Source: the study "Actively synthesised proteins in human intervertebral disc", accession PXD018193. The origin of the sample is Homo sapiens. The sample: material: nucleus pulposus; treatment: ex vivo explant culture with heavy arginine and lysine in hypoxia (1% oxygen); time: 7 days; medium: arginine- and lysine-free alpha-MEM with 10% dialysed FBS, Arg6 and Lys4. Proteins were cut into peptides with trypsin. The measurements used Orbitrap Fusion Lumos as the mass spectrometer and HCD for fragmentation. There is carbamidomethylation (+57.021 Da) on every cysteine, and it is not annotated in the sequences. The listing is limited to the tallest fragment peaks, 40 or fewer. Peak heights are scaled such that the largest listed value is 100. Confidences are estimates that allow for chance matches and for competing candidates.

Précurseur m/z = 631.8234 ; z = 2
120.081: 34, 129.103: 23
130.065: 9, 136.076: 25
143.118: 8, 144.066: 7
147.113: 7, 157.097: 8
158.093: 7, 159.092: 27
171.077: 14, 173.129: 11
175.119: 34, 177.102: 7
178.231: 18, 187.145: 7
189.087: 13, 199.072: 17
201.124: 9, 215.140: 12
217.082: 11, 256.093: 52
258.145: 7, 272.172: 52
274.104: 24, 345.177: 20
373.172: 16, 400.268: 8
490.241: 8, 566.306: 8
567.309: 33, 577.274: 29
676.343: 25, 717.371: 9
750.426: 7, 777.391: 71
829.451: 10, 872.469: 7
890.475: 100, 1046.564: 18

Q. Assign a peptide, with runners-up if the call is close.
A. DTGVLTVSWER (confidence 0.99)

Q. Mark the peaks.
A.
y7	890.475
y6	777.391
b3-H2O	256.093
y1	175.119
y4	577.274
immonium W	159.092
y5	676.343
b3	274.104
internal GV-CO	129.103
a4	345.177
y9	1046.564
b2-H2O	199.072
b4	373.172
a2	189.087
internal LT	215.140
internal TV-CO	173.129
b2	217.082
internal TV	201.124
internal GV	157.097
y3	490.241
y7-H2O	872.469
y1-NH3	158.093
internal TGV	258.145
internal LT-CO	187.145

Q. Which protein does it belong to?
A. Fibronectin (FN1, P02751), residues 1187 to 1197.

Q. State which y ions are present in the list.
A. y1, y3, y4, y5, y6, y7 and y9.

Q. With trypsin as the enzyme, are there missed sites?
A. Zero.